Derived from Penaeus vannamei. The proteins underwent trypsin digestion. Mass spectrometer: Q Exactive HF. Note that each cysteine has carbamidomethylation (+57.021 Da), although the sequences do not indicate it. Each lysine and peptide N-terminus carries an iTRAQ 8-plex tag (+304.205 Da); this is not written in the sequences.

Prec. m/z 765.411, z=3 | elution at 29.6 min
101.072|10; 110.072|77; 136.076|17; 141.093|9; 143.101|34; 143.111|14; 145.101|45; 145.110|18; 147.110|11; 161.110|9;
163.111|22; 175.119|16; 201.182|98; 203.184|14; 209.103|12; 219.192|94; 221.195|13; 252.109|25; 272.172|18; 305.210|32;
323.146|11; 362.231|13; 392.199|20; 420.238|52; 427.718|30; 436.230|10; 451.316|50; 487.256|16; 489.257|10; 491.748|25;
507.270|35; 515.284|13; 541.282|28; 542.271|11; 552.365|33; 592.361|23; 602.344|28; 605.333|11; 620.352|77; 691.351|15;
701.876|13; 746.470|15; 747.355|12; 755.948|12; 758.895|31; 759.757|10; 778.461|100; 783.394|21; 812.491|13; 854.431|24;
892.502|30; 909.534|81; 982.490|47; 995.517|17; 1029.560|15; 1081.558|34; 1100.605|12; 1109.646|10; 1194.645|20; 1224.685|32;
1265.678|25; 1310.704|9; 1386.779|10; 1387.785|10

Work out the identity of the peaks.
451.316 is y1 +K; 552.365 is y2 +T; 778.461 is y4 +PE; 892.502 is y5 +N; 1029.560 is y6 +H; 515.284 is y6++; 1100.605 is y7 +A; 362.231 is b1 +G; 783.394 is b5; 854.431 is b6 +A; 982.490 is b7 +Q; 1081.558 is b8 +V; 1194.645 is b9 +I; 1265.678 is b10 +A; 701.876 is b11++ +H; 758.895 is b12++ +N; 323.146 is int. AHN; 436.230 is int. IAHN; 101.072 is imm(Q); 110.072 is imm(H); 136.076 is imm(Y); 305.210 is whole tag

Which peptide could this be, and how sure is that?
GSGNYAQVIAHNPETK
Confidence: high

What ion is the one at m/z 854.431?
The ion observed at m/z 854.431 is b6. It represents the first 6 residues (GSGNYA), charge 1+.